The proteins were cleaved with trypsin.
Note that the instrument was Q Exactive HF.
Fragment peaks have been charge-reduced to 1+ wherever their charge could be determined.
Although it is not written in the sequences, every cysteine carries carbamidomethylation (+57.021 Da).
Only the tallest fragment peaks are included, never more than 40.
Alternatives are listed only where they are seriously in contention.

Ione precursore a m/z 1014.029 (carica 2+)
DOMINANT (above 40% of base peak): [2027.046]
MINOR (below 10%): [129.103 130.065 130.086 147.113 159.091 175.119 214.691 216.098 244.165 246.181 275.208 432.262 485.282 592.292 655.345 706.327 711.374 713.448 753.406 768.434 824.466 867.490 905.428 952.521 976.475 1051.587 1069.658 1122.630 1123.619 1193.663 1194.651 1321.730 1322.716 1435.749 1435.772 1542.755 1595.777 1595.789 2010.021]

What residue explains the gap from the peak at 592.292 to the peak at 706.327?
The separation is 114.035, consistent with asparagine (N) at residue mass 114.043.

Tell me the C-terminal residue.
Lysine, written K.

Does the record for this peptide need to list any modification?
No modifications to list.

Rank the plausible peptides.
SQLRPEIQVAAQNCWVK
Confidence: 99%

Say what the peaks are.
129.103 -> y1-H2O | 130.086 -> y1-NH3 | 147.113 -> y1 | 159.091 -> imm. W | 216.098 -> b2 | 246.181 -> y2 | 432.262 -> y3 | 485.282 -> b4 | 592.292 -> y4 | 706.327 -> y5 | 711.374 -> b6 | 824.466 -> b7 | 905.428 -> y7 | 952.521 -> b8 | 976.475 -> y8 | 1051.587 -> b9 | 1122.630 -> b10 | 1193.663 -> b11 | 1321.730 -> b12 | 1435.772 -> b13 | 1542.755 -> y13 | 1595.789 -> b14 | 2027.046 -> precursor